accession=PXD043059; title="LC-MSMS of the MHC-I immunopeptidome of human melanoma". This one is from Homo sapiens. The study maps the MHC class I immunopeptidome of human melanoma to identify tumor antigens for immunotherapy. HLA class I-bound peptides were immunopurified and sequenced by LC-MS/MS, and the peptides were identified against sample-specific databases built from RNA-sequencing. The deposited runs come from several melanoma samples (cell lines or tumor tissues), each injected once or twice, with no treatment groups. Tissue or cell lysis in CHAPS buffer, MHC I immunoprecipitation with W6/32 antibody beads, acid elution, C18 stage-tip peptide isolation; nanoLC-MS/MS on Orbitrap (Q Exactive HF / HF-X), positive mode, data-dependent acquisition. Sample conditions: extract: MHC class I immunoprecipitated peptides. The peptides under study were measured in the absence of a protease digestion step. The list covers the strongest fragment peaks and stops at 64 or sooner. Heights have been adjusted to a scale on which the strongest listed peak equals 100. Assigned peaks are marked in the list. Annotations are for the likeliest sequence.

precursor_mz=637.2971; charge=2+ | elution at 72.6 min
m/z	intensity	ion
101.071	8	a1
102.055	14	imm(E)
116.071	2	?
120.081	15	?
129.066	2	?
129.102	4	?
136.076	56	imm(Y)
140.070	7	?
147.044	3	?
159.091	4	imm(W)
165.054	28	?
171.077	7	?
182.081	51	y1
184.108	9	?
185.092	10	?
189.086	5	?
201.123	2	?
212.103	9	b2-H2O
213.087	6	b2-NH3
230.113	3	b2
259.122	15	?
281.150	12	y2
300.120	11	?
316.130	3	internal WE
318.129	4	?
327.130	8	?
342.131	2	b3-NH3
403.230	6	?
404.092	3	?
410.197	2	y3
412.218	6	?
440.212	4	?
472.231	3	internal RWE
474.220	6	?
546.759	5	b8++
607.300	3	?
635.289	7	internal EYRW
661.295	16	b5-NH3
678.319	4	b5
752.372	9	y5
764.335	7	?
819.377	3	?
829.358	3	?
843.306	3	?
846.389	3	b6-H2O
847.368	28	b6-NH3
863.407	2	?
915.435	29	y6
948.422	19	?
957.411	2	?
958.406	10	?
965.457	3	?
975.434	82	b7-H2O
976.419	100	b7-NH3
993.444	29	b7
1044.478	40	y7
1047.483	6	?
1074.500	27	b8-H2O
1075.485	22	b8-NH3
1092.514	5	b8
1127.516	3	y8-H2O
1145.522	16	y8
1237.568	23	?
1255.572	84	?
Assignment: QTEYRWEVY [secure, 99%]
Precursor mass error: +1.7 ppm | Bond coverage: 8 of 8 | Protein's organism: Homo sapiens | Neutral mass: 1272.580 Da